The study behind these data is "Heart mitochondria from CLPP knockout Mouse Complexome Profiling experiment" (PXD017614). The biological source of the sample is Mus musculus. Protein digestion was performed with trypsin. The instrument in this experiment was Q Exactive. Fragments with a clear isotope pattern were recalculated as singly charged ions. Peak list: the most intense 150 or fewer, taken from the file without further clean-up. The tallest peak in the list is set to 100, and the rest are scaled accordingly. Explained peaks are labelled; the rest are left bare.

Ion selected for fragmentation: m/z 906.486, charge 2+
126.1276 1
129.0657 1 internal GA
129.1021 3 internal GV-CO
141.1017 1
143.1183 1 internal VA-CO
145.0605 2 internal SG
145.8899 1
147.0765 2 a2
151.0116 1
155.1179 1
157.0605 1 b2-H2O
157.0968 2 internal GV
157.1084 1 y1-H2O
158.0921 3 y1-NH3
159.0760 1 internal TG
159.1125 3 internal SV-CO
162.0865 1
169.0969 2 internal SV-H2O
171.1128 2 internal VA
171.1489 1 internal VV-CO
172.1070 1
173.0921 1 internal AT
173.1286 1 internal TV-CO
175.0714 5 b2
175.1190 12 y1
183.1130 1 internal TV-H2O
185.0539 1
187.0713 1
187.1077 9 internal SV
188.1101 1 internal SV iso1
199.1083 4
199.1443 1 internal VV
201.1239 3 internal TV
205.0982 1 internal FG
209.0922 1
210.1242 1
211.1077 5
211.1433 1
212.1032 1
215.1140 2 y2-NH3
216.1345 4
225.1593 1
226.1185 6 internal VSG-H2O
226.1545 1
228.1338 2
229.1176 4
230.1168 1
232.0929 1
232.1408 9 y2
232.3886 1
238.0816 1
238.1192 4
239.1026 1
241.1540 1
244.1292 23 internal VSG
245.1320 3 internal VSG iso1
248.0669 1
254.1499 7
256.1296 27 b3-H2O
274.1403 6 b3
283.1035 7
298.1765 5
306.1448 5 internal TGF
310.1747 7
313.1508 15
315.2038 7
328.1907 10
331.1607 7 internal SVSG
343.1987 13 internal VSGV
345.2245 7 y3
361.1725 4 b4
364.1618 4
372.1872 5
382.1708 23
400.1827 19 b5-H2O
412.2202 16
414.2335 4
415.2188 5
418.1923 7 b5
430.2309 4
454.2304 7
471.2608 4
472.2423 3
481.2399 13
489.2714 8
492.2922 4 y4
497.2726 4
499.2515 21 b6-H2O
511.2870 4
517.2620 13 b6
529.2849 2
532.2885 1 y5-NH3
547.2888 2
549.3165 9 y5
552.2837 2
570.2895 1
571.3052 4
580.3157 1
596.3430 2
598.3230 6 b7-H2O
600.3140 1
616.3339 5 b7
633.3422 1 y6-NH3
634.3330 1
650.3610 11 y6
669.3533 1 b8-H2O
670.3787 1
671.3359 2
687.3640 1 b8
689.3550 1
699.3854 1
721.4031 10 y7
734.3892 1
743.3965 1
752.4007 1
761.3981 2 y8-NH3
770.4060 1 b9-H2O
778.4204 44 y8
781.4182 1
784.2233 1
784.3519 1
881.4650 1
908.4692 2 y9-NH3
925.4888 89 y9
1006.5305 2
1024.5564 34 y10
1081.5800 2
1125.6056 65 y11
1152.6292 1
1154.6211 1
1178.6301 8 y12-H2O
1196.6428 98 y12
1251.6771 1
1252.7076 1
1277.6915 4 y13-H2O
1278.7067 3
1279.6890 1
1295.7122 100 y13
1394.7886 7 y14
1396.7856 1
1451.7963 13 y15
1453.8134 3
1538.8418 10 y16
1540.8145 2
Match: SSVSGVVATVFGATGFLGR
Conf.: 0.99
PTMs: none
Formula: C81H130N22O25
Explained intensity: 76%
Bond coverage: 17 of 18
Source protein: NADH dehydrogenase [ubiquinone] 1 alpha subcomplex subunit 9, mitochondrial (Ndufa9, Q9DC69)
Order not fixed by the main ion series: none